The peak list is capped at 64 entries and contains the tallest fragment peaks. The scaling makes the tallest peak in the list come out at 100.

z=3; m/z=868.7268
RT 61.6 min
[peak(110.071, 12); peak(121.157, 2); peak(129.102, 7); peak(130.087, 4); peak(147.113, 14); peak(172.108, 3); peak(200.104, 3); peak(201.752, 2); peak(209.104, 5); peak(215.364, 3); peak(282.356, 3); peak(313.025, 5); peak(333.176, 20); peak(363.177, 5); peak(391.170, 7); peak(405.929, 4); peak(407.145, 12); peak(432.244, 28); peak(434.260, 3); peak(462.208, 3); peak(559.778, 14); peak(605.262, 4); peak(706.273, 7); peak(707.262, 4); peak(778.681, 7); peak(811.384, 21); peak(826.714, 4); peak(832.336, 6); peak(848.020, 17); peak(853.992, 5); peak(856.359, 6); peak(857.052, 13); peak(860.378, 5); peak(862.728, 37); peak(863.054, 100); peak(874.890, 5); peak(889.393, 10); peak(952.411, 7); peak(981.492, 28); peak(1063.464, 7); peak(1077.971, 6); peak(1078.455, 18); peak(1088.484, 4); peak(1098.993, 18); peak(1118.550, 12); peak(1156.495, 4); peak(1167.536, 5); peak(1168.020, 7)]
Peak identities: 110.07 = imm(H), 129.10 = y1-18, 130.09 = y1-17, 147.11 = y1, 172.11 = a2, 200.10 = b2, 209.10 = internal AH, 333.18 = y3, 391.17 = b4-17, 432.24 = y4, 462.21 = b5-17, 559.78 = y10^2, 605.26 = b11-17^2, 778.68 = y20^3, 811.38 = y7, 832.34 = b15-17^2, 856.36 = b8, 862.73 = precursor-18^3, 863.05 = precursor-17^3, 952.41 = b9-17, 981.49 = y9, 1063.46 = y18^2, 1077.97 = b19-18^2, 1078.46 = b19-17^2, 1098.99 = y19^2, 1118.55 = y10, 1156.50 = b21-17^2, 1167.54 = y20^2
Sequence: QAAHADDFIQEMEHGIYTDVGEK
Probability: 99%
Mods: none
Elemental formula: C112H166N30O40S
Theoretical neutral mass: 2603.1598 Da
Protein match: Antigen peptide transporter 2 (TAP2, Q03519)
Protein positions: 581-603
Measured neutral mass: 2603.159 Da
Order not fixed by the main ion series: Q1-A2, D6-F8, I9-E13, G15-I16, Y17-D19, G21-E22

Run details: The sample under study is from Homo sapiens. Fragmentation by HCD.